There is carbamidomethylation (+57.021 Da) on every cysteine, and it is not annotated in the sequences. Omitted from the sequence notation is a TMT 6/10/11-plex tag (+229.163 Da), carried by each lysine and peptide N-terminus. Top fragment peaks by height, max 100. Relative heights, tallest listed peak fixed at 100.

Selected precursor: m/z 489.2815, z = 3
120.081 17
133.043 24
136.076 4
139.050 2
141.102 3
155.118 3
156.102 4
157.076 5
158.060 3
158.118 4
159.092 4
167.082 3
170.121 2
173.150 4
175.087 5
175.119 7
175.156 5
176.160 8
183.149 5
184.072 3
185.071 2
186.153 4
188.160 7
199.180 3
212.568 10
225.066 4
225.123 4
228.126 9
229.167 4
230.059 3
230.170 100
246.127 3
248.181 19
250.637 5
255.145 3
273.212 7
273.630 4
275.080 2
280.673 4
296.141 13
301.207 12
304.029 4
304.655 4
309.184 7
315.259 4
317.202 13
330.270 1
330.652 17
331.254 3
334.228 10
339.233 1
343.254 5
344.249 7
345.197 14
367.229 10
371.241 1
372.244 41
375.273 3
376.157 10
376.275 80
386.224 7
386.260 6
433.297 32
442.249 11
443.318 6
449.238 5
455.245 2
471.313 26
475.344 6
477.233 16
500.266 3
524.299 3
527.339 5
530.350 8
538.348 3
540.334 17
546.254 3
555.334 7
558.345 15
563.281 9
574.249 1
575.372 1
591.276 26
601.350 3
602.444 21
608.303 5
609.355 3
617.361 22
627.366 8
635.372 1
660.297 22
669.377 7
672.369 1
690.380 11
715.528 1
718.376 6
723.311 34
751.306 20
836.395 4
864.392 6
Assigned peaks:
  376.275 y1
  602.444 y3
  715.528 y4
  317.202 b1
  477.233 b2
  591.276 b3
  751.306 b4
  864.392 b5
  574.249 b3-NH3
  449.238 a2
  563.281 a3
  723.311 a4
  836.395 a5
  133.043 immonium C(cam)
  230.170 intact tag
Ranking:
- SCNCLLLK (0.99)
Mods: only the fixed ones
Formula: C57[13C]8H114N14[15N]2O17S2
Monoisotopic mass: 1464.8198 Da
Mass error: +1.9 ppm
Bonds covered: 6 of 7
Protein: Alpha-enolase (Eno1, P17182)
Position in protein: 336-343
Residues whose order the peaks leave open: none

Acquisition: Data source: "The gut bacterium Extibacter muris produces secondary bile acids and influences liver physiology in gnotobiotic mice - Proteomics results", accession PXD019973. The sample is from Mus musculus. The sample: material: liver. The proteins were cleaved with trypsin. The data come from Q Exactive HF.